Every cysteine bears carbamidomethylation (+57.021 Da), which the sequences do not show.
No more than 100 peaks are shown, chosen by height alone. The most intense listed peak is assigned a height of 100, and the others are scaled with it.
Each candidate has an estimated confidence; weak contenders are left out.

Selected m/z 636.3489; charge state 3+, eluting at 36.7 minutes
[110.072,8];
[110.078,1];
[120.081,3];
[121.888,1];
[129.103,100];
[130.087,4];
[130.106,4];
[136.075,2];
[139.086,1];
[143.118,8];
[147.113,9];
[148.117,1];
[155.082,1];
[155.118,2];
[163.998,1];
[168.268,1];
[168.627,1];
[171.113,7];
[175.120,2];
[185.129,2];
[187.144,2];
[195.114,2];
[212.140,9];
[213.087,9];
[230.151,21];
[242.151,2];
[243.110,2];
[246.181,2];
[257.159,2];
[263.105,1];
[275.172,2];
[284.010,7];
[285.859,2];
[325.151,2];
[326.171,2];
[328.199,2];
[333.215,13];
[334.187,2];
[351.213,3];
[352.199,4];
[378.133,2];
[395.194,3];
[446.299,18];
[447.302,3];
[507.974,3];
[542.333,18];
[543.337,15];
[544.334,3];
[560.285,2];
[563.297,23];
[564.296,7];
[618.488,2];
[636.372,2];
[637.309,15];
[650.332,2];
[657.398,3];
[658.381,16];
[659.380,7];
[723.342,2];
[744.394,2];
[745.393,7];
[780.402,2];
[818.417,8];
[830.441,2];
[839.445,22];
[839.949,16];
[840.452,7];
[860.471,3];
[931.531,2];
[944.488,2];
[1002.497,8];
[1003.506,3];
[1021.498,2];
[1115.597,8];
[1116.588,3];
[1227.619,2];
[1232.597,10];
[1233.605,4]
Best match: TKPPRPDSPATTPN[+0.9840]ISVK
Match confidence: good, 90%
Next best: nothing close
Modifications: deamidation on N14
Molecular formula: C83H139N23O28
Error: +4.7 ppm
Matched intensity: 59%
Backbone bonds with an ion: 8 of 17
Protein's organism: Homo sapiens
Order not fixed by the main ion series: T1-K2, P3-D7, S8-A10, P13-N14
What each peak is: y1-H2O 129.103; int PPRPD 563.297; y16++ 839.445; b2 230.151; y4 446.299; y6 658.381; y16++ isotope 839.949; y3 333.215; b2-H2O 212.140; y1 147.113; y11 1115.597; y6 isotope 659.380; int PPRPD isotope 564.296; y16++ 2nd isotope 840.452; y1-NH3 130.087; y1-H2O isotope 130.106; y8 860.471; y4 isotope 447.302; int PPR 351.213; int PN[+0.9840]I 326.171; y2 246.181; y16-H2O++ 830.441; int PPRPDS 650.332; y1 isotope 148.117

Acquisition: Species: Homo sapiens. The sample was digested using trypsin. Method used for fragmentation: HCD.